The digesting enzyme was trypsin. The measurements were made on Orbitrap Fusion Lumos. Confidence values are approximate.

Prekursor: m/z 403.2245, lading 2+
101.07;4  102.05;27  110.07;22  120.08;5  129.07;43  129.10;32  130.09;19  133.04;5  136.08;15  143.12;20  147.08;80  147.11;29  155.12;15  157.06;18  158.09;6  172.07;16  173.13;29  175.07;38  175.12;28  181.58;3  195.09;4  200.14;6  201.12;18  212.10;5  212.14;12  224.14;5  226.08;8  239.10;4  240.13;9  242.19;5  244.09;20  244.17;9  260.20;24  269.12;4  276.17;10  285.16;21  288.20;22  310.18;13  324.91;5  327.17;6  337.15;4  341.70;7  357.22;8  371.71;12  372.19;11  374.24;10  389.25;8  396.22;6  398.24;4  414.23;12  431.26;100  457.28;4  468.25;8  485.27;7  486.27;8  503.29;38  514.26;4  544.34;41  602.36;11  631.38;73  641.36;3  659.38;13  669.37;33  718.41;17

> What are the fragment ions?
[(147.11, "y_1"), (260.20, "y_2"), (374.24, "y_3"), (431.26, "y_4"), (544.34, "y_5"), (631.38, "y_6"), (718.41, "y_7"), (175.07, "b_2"), (129.10, "y_1-18"), (130.09, "y_1-17"), (242.19, "y_2-18"), (357.22, "y_3-17"), (414.23, "y_4-17"), (157.06, "b_2-18"), (244.09, "b_3-18"), (147.08, "a_2"), (172.07, "int. GN"), (173.13, "int. SL-28"), (201.12, "int. SL"), (285.16, "int. LGN"), (372.19, "int. SLGN")]

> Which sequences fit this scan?
SSSLGNLK [secure]

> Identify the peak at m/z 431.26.
m/z 431.26 = y_4; the last 4 residues (GNLK), charge 1+.

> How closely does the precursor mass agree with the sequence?
Error in ppm: +0.4 (calculated m/z 403.2243).